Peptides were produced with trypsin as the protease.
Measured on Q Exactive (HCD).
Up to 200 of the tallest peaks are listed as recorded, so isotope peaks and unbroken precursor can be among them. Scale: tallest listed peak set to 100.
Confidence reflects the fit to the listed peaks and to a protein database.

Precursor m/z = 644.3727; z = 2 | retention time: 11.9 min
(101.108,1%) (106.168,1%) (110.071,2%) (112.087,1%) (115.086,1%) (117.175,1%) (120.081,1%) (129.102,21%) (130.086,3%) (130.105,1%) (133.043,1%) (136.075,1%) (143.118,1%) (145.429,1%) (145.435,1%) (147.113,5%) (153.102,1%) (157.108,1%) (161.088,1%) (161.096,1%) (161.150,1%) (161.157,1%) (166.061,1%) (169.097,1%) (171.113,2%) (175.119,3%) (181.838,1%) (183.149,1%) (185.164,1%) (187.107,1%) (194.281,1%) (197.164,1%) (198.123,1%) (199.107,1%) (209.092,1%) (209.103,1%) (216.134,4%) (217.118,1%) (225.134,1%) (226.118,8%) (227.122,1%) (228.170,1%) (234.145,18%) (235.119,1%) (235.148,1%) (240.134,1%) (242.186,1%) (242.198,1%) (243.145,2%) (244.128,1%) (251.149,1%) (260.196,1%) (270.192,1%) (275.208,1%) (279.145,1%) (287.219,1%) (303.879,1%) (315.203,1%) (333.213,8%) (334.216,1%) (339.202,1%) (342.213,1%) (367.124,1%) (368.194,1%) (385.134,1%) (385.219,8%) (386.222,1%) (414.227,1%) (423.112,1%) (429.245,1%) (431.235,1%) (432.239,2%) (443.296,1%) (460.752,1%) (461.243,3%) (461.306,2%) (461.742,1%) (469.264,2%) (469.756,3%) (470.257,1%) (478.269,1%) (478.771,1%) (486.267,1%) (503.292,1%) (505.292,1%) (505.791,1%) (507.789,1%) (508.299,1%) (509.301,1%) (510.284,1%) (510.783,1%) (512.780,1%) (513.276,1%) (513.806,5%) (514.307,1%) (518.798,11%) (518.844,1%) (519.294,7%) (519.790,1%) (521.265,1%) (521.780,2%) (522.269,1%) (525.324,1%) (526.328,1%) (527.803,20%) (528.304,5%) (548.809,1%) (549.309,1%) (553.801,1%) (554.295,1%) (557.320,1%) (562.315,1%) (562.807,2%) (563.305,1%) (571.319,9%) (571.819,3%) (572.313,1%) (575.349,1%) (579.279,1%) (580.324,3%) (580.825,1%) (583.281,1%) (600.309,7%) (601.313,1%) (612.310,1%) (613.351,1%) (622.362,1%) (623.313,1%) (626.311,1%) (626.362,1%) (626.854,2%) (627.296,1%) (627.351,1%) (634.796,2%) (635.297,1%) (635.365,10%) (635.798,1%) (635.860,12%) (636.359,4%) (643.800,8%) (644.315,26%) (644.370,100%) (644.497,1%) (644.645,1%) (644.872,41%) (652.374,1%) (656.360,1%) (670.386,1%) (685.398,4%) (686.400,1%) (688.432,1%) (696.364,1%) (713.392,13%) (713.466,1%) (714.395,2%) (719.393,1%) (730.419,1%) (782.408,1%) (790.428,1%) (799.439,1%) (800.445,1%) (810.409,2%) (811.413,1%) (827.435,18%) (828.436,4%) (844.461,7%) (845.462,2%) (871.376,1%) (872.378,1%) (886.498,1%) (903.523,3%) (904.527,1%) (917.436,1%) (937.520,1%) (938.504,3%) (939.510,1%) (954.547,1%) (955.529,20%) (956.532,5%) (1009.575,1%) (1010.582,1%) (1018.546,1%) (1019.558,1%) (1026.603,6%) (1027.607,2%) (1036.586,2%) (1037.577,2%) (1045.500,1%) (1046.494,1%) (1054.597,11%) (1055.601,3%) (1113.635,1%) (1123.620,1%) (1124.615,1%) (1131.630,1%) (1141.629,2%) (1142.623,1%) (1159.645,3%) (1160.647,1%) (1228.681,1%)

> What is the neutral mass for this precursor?
The value is 1286.731 Da, the product of (m/z − 1.00728) and 2.

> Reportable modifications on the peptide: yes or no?
No, none to report.

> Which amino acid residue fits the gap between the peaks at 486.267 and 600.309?
gap=114.042; residue=asparagine (N); residue mass=114.043

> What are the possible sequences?
#1 RIDTNLNKVSK (99%)

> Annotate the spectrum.
644.370 precursor^2
644.872 precursor^2 13C
129.102 y1-H2O
955.529 b8
527.803 b9^2
234.145 y2
827.435 b7
713.392 b6
635.860 precursor-NH3^2
518.798 b9-H2O^2
1054.597 b9
635.365 precursor-H2O^2
571.319 b10^2
333.213 y3
385.219 b3
600.309 b5
1026.603 a9
528.304 b9^2 13C
956.532 b8 13C
147.113 y1
636.359 precursor-NH3^2 13C
216.134 y2-H2O
685.398 a6
828.436 b7 13C
1055.601 b9 13C
571.819 b10^2 13C
903.523 y8
469.756 b8-NH3^2
938.504 b8-NH3
130.086 y1-NH3
1036.586 b9-H2O
714.395 b6 13C
461.306 y4
243.145 NK internal
562.807 b10-NH3^2
1141.629 b10
1037.577 b9-NH3
1027.607 a9 13C
810.409 b7-NH3
469.264 b8-H2O^2
562.315 b10-H2O^2
315.203 y3-H2O
799.439 a7
575.349 y5
601.313 b5 13C
486.267 b4
470.257 b8-NH3^2 13C
939.510 b8-NH3 13C
478.269 b8^2
557.320 y10-H2O^2
696.364 b6-NH3
904.527 y8 13C
686.400 a6 13C
1123.620 b10-H2O
235.148 y2 13C
130.105 y1-H2O 13C
1142.623 b10 13C
112.087 imm(R-NH3)
101.108 imm(K)
1131.630 y10
342.213 NKV internal
443.296 y4-H2O
334.216 y3 13C
386.222 b3 13C
270.192 b2
1019.558 y9 13C
187.107 VS internal
1018.546 y9
563.305 b10-NH3^2 13C
572.313 a5
217.118 y2-NH3
937.520 b8-H2O
1113.635 a10
368.194 b3-NH3
688.432 y6
583.281 b5-NH3
169.097 VS-H2O internal
478.771 b8^2 13C
811.413 b7-NH3 13C
429.245 NKVS internal
800.445 a7 13C
886.498 y8-NH3
1124.615 b10-H2O 13C
242.198 a2
228.170 KV internal

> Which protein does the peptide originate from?
Succinate dehydrogenase [ubiquinone] iron-sulfur subunit, mitochondrial (SDHB, P21912), residues 116 to 126.

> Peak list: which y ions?
y1, y2, y3, y4, y5, y6, y8, y9 and y10.